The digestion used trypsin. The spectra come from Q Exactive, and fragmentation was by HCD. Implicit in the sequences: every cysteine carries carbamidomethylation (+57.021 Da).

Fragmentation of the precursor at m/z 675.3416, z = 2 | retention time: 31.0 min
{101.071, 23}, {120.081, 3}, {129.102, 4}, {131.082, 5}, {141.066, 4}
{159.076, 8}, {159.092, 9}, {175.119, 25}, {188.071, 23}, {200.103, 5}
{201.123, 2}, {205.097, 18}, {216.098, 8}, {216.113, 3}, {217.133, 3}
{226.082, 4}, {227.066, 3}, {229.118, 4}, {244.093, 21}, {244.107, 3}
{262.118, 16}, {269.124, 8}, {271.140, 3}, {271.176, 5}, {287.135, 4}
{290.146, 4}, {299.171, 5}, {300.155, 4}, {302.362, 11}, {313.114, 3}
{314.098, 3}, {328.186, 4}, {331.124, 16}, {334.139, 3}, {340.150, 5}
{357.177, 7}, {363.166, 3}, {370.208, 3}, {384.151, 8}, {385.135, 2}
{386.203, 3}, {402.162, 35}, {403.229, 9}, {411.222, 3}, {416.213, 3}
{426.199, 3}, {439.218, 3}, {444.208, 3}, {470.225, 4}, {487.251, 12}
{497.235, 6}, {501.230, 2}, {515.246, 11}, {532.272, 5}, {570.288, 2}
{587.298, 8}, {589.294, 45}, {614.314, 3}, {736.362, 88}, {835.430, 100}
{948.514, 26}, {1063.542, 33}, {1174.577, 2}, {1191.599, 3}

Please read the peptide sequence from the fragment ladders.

The precursor at m/z 675.3416, charge 2+, has a neutral mass of 1348.669 Da.

y series, read from the C-terminus, beginning at water plus a proton (19.018):
y1 175.119: +156.101 = R
y2 290.146: +115.027 = D
y3 403.229: +113.083 = L/I
y4 532.272: +129.043 = E
y5 589.294: +57.022 = G
y6 736.362: +147.068 = F
y7 835.430: +99.068 = V
y8 948.514: +113.084 = L/I
y9 1063.542: +115.028 = D
y10 1191.599: +128.057 = Q
What is left from the last y ion to MH+: 158.08 = perhaps A + S, or G + T (order unknown)

Series: b; read from: N-terminus; start: a proton (1.007):
b2 159.076: +158.069 = perhaps A + S, or G + T (order unknown)
b3 287.135: +128.059 = Q
b4 402.162: +115.027 = D
b5 515.246: +113.084 = L/I
b6 614.314: +99.068 = V

Combined: (158.069 Da)QDLVFGELDR. These steps give only the mass of each gap. L = Leu or Ile.

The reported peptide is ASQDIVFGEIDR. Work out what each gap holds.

158.069 Da is AS, whose residues add up to 158.069.
Whole peptide: calculated 1348.662 Da, measured 1348.669.

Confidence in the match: secure
Peak labels: {"175.119": "y1", "290.146": "y2", "403.229": "y3", "532.272": "y4", "589.294": "y5", "736.362": "y6", "835.430": "y7", "948.514": "y8", "1063.542": "y9", "1191.599": "y10", "159.076": "b2", "287.135": "b3", "402.162": "b4", "515.246": "b5", "614.314": "b6", "386.203": "y3-17", "1174.577": "y10-17", "587.298": "y10-18^2+", "141.066": "b2-18", "269.124": "b3-18", "384.151": "b4-18", "385.135": "b4-17", "497.235": "b5-18", "131.082": "a2", "487.251": "a5", "201.123": "internal-DI-28", "205.097": "internal-FG", "216.098": "internal-SQ", "229.118": "internal-DI", "244.093": "internal-QD", "300.155": "internal-GEI", "313.114": "internal-SQD-18", "328.186": "internal-DIV", "331.124": "internal-SQD", "334.139": "internal-FGE", "357.177": "internal-QDI", "444.208": "internal-SQDI", "101.071": "immonium Q", "120.081": "immonium F"}